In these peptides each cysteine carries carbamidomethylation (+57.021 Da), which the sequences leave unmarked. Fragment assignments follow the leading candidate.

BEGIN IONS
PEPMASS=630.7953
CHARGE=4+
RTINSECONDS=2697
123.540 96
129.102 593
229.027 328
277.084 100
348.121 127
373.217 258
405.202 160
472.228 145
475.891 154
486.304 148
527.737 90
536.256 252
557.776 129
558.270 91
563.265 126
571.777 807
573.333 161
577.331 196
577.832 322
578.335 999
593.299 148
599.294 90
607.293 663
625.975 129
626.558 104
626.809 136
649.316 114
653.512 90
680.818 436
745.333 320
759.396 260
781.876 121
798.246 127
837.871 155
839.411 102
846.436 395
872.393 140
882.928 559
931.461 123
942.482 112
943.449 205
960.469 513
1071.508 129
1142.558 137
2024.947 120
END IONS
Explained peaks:
* 373.217 = y_3 +TRP
* 486.304 = y_4 +L
* 573.333 = y_5 +S
* 759.396 = y_7 +EG
* 846.436 = y_8 +S
* 960.469 = y_9 +N
* 943.449 = b_8
* 472.228 = b_8++
* 1071.508 = b_9 +Q
* 536.256 = b_9++
* 1142.558 = b_10 +A
* 571.777 = b_10++
* 607.293 = b_11++ +A
* 405.202 = b_11+++
* 680.818 = b_12++ +M[Oxidation]
* 745.333 = b_13++ +E
* 837.871 = b_15++ +AN
* 942.482 = y_9-H2O
* 527.737 = b_9-NH3++
* 563.265 = b_10-NH3++
* 872.393 = b_16-H2O++
* 277.084 = internal M[Oxidation]E
* 348.121 = internal AM[Oxidation]E
Rank 1: KEEREAEAQAAM[Oxidation]EANSEGSLTRP
How sure: 99%
Theoretical neutral mass: 2519.1558 Da
Mass error: -1.5 ppm
Protein: Complexin-1 (CPLX1, O14810)
Neutral mass: 2519.152 Da

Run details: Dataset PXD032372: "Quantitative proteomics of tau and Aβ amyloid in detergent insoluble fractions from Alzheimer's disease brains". Species: Homo sapiens. Sample conditions: material: frontal cortex; clinical group: Alzheimer's disease. Proteins were digested with Lys-N. The instrument in this experiment was Orbitrap Eclipse; ions were fragmented by HCD.